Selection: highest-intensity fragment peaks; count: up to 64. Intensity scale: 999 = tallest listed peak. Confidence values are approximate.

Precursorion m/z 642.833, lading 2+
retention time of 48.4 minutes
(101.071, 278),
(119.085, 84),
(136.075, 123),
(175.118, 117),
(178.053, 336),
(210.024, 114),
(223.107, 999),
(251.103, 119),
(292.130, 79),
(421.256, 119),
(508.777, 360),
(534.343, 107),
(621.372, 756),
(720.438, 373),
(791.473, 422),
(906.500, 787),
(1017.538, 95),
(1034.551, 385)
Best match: SYQDAVSLFVR, 99%
Theoretical neutral mass: 1283.6510 Da | Bonds covered: 8 of 10
What each peak is:
m/z 175.118: y1
m/z 421.256: y3
m/z 534.343: y4
m/z 621.372: y5
m/z 720.438: y6
m/z 791.473: y7
m/z 906.500: y8
m/z 1034.551: y9
m/z 251.103: b2
m/z 1017.538: y9-NH3
m/z 508.777: y9-H2O(2+)
m/z 223.107: a2
m/z 292.130: YQ internal
m/z 101.071: immonium Q
m/z 136.075: immonium Y

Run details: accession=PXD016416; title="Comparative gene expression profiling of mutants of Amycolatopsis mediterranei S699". The material is from Amycolatopsis mediterranei S699. Experimental condition: material: cells. Cleavage enzyme: trypsin. Data acquired on Q Exactive.